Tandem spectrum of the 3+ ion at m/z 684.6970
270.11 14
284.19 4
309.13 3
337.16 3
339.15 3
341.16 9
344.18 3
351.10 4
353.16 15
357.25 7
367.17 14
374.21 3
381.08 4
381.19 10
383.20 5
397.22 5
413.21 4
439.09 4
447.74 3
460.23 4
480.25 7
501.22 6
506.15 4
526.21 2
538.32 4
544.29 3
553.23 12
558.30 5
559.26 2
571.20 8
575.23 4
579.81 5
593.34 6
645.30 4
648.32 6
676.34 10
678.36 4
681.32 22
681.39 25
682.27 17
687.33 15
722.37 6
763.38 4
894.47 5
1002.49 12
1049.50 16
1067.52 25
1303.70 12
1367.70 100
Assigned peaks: [(648.32, "y6"), (763.38, "y7 +D"), (579.81, "y11 2+"), (270.11, "b3 +PGD"), (367.17, "b4 +P"), (480.25, "b5 +L"), (593.34, "b6 +L"), (722.37, "b7 +E"), (894.47, "b9 +AT")]
Putative IDs: {"PGDPLLEATPKLGDEKDVSA": "90%"}
Calculated monoisotopic mass: 2051.0423 Da
Mass error: +13.1 ppm
Explained intensity: 14%
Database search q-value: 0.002
From protein: Hsp90 co-chaperone Cdc37 (Cadr_000025367, A0A5N4CL99)
Protein's organism: Camelus dromedarius
Observed mass: 2051.069 Da
Order not fixed by the main ion series: P1-D3, A8-T9, P10-G13, E15-A20

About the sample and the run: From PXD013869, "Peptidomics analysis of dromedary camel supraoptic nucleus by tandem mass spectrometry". Taxon: Camelus dromedarius. Conditions of this sample: run type: fraction series; material: supraoptic nucleus; setting: summer; extract: aqueous 2,5-dihydroxybenzoic acid extract, C18 HPLC fraction. Enzyme: none (no digestion step). The peptides were measured on impact HD.